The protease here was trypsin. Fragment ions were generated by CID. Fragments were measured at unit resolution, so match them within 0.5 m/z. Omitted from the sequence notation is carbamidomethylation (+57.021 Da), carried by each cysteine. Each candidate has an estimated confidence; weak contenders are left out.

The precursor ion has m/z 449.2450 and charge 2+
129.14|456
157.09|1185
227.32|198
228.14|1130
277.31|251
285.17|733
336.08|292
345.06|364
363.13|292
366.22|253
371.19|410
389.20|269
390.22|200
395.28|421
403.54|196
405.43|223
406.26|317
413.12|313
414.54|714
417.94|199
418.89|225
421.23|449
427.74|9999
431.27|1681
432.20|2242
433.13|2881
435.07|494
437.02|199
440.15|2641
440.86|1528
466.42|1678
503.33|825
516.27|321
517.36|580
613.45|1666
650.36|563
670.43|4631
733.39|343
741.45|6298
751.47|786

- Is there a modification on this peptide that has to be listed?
  Yes. To report: carbamylation on the N-terminus.

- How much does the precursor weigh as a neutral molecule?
  Subtract 1.00728 from the m/z and multiply the result by 2: 896.475 Da.

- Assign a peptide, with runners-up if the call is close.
  (+43.01)-LAGFAFTK
How sure: 85%

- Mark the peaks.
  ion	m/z
y3 +FTK	395.28
y4 +A	466.42
y5 +F	613.45
y6 +G	670.43
y7 +A	741.45
b1 +(+43.01)-L	157.09
b2 +A	228.14
b3 +G	285.17
b4 +F	432.20
b5 +A	503.33
b6 +F	650.36
b7 +T	751.47
b7-H2O	733.39
precursor-H2O^2	440.15

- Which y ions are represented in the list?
  y3, y4, y5, y6 and y7.

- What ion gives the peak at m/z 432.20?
  At m/z 432.20: b4, corresponding to the first 4 residues (LAGF), charge 1+.

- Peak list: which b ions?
  b1, b2, b3, b4, b5, b6 and b7.

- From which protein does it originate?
  5-methyltetrahydropteroyltriglutamate--homocysteine methyltransferase (metE, P80877), residues 502 to 509.